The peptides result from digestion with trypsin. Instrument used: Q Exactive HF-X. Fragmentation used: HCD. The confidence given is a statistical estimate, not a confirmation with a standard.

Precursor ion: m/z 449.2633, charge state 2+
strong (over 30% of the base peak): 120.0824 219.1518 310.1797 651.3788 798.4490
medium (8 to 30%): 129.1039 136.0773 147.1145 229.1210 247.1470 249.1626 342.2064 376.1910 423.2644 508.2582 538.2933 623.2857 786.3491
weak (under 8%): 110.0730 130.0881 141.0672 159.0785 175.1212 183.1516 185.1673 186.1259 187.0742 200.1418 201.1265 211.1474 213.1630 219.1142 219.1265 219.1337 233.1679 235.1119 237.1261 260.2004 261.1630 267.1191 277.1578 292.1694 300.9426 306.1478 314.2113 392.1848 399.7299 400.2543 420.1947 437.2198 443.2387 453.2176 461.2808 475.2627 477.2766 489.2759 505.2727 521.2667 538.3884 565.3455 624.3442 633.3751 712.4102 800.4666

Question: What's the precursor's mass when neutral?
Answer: 896.512 Da, calculated as (m/z − 1.00728) × 2.

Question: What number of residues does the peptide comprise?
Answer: Residue count: 7.

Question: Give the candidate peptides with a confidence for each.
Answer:
1) VFIDLYK [near certain]

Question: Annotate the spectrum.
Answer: {"120.0824": "imm F", "129.1039": "y_1-H2O", "130.0881": "y_1-NH3", "136.0773": "imm Y", "147.1145": "y_1", "201.1265": "int. ID-CO", "219.1518": "a_2", "229.1210": "int. ID", "233.1679": "int. FI-CO", "247.1470": "b_2", "249.1626": "int. LY-CO", "261.1630": "int. FI", "277.1578": "int. LY", "292.1694": "y_2-H2O", "310.1797": "y_2", "342.2064": "int. IDL", "376.1910": "int. FID", "392.1848": "int. DLY", "399.7299": "y_6^2", "423.2644": "y_3", "475.2627": "b_4", "489.2759": "int. FIDL", "505.2727": "int. IDLY", "521.2667": "y_4-NH3", "538.2933": "y_4", "651.3788": "y_5", "798.4490": "y_6"}